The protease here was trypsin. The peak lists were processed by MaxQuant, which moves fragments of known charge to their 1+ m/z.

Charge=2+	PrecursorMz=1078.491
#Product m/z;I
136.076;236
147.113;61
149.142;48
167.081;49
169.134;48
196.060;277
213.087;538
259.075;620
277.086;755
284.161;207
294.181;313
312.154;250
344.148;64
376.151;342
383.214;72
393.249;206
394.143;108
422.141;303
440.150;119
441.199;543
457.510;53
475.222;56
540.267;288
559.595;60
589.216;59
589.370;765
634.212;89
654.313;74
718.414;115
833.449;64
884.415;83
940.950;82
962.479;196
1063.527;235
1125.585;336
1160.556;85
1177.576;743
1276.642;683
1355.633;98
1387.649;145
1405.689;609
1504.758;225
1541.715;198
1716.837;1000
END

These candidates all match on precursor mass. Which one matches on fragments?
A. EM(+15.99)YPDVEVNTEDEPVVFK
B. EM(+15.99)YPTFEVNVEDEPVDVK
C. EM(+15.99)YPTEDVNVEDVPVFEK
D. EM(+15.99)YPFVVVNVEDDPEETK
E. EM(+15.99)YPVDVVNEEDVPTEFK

The answer is A.

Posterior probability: 99%
Marked peaks:
- 147.113: y1
- 294.181: y2
- 393.249: y3
- 589.370: y5
- 718.414: y6
- 833.449: y7
- 962.479: y8
- 1063.527: y9
- 1177.576: y10
- 1276.642: y11
- 1405.689: y12
- 1504.758: y13
- 1716.837: y15
- 277.086: b2
- 440.150: b3
- 1160.556: y10-17
- 213.087: b2-64
- 259.075: b2-18
- 376.151: b3-64
- 422.141: b3-18
- 634.212: b5-18
- 312.154: int. PDV
- 344.148: int. DVE
- 441.199: int. PDVE
- 475.222: int. YPDV
- 540.267: int. PDVEV
- 654.313: int. PDVEVN
- 136.076: imm Y